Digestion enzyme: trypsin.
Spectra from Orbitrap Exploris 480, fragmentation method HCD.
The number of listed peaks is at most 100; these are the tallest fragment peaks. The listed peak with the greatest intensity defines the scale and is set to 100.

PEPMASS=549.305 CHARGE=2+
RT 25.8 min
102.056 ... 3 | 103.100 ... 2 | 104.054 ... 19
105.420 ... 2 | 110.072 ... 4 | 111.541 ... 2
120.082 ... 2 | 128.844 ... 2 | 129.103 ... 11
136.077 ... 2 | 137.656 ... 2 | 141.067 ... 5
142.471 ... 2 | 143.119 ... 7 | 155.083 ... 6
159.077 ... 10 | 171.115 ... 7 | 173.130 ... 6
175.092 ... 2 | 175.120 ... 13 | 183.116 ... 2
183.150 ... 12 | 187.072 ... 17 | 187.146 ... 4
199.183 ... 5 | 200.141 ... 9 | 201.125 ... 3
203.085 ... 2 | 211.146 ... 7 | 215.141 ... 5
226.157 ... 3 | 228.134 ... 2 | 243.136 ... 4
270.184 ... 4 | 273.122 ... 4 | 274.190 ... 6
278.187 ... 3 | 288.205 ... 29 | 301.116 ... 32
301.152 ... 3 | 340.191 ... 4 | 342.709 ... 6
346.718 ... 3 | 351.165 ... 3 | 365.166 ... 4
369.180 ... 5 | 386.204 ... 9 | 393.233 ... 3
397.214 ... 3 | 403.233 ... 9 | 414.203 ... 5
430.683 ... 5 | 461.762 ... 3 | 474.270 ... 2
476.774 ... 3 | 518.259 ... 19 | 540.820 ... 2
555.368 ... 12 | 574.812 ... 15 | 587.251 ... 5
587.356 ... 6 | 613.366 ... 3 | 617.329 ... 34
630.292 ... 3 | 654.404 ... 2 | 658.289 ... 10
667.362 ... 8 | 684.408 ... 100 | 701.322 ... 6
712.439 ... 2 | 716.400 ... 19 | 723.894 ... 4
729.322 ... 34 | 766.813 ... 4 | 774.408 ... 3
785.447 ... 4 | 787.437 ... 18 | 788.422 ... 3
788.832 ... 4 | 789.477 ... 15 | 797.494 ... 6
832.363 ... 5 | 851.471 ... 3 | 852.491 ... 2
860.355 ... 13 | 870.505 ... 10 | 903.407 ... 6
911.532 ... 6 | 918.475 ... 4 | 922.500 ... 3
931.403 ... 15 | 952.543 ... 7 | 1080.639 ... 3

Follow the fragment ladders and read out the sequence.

The precursor ion at m/z 549.305 carries charge 2+, so its neutral mass is 1096.595 Da.

y series, C-terminal end first, starting from the mass of water plus a proton (19.018):
y1 175.120: +156.102 = R
y2 288.205: +113.085 = L/I
y3 403.233: +115.028 = D
y4 474.270: +71.037 = A
y5 587.356: +113.086 = L/I
y6 684.408: +97.052 = P
y7 797.494: +113.086 = L/I
y8 911.532: +114.038 = N
Remainder from the last y ion to MH+: 186.07 = possibly W, or A + D, or E + G (order not shown)

We read the b series from the N-terminus, starting from a proton (1.007):
b? 187.072: +186.065 = possibly W, or A + D, or E + G (order not shown)
b? 301.116: +114.044 = N
b? 414.203: +113.087 = L/I

Reading, N- to C-terminus: <186.065>NLPLADLR (unresolved stretches are given as masses). Leu and Ile weigh the same, so both are written L.

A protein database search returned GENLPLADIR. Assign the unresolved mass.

GE weighs 186.064, for the gap of 186.065.
Whole peptide: calculated 1096.588 Da, measured 1096.595.

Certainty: 99%
Fragment annotation:
- 102.056: imm(E)
- 159.077: a2
- 175.120: y1
- 187.072: b2
- 273.122: a3
- 288.205: y2
- 301.116: b3
- 342.709: y6²⁺
- 386.204: y3-NH3
- 397.214: internal PLAD
- 403.233: y3
- 414.203: b4
- 474.270: y4
- 587.356: y5
- 684.408: y6
- 797.494: y7
- 911.532: y8
Likely co-fragmented peptide: GRDEEAAMAVVDEVR/3 at m/z 549.60, with y2 274.190, y4 518.259, y5 617.329, y6 716.400, b7 729.322, y7 787.437, y8 918.475, b9 931.403